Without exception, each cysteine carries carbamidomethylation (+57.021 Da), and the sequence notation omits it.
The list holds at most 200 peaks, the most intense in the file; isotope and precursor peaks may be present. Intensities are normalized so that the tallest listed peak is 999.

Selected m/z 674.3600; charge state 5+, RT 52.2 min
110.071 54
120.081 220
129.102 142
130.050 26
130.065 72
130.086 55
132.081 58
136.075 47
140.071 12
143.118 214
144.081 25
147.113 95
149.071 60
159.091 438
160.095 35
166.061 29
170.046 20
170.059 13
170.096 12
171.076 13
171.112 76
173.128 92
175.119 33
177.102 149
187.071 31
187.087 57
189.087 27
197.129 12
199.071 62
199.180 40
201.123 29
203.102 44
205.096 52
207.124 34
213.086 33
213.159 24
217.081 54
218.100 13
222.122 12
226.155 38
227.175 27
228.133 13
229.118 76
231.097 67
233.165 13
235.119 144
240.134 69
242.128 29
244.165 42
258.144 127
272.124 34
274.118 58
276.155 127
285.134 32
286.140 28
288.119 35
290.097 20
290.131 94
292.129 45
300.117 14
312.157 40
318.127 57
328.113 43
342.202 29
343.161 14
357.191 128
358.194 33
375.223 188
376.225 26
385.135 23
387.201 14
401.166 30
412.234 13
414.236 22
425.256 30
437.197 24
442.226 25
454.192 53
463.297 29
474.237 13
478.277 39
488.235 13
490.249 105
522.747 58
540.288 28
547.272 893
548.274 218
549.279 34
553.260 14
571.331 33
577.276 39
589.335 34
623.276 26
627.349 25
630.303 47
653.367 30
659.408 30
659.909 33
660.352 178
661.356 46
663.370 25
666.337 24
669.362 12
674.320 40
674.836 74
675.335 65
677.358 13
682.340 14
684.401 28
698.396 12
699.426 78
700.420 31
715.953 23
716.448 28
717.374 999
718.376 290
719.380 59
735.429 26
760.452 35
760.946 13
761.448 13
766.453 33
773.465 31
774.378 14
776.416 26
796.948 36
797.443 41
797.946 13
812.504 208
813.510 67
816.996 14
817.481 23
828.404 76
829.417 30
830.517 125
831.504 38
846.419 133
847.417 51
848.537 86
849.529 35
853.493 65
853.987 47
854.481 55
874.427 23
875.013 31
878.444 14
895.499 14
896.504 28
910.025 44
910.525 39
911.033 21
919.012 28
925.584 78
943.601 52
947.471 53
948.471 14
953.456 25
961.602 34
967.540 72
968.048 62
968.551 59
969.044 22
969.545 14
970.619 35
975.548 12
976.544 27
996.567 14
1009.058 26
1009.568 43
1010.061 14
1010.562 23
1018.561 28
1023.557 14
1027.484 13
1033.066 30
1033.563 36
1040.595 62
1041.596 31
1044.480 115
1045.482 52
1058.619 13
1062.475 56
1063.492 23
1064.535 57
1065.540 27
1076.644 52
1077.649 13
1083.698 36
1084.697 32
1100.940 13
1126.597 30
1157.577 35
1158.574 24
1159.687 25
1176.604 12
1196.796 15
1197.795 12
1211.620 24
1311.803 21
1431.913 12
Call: IWMWCVPHPKKPGHILVLLDTEGLGDVEK (probable, 90%)
Mods: only the fixed ones
Theoretical neutral mass: 3366.7621 Da
Cleavages seen: 9 of 28
Protein: Guanylate-binding protein 1 (GBP1, P32455)
Protein positions: 78-106
Protein's organism: Homo sapiens
Neutral mass: 3366.764 Da
Order not fixed by the main ion series: I1-D20
Peak annotations: 110.071 = imm(H); 129.102 = y1-H2O; 130.086 = y1-NH3; 143.118 = internal GL-CO; 147.113 = y1; 159.091 = imm(W); 160.095 = imm(W) M+1; 171.112 = internal GL; 187.071 = internal EG; 189.087 = internal DT-CO; 197.129 = internal VP; 199.071 = internal DT-H2O; 199.180 = internal IL-CO; 201.123 = internal LD-CO; 203.102 = internal TE-CO; 207.124 = internal PH-CO; 213.086 = internal TE-H2O; 213.159 = internal LV; 217.081 = internal DT; 226.155 = internal PK; 227.175 = internal IL; 228.133 = internal GLG; 229.118 = internal LD; 231.097 = internal TE; 235.119 = internal PH; 258.144 = y2-H2O; 272.124 = internal GDV; 276.155 = y2; 286.140 = internal LGD; 288.119 = internal TEG; 290.131 = internal WM-CO; 318.127 = internal WM; 342.202 = internal LLD; 343.161 = internal GLGD; 375.223 = y3; 376.225 = y3 M+1; 401.166 = internal GDVE; 474.237 = y9 2+; 490.249 = y4; 522.747 = y10-H2O 2+; 547.272 = y5; 548.274 = y5 M+1; 549.279 = y5 M+2; 660.352 = y6; 661.356 = y6 M+1; 717.374 = y7; 718.376 = y7 M+1; 719.380 = y7 M+2; 828.404 = y8-H2O; 846.419 = y8; 847.417 = y8 M+1; 947.471 = y9; 948.471 = y9 M+1; 1044.480 = y10-H2O; 1045.482 = y10-H2O M+1

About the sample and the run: The origin of the sample is Homo sapiens. How were the ions fragmented? By HCD.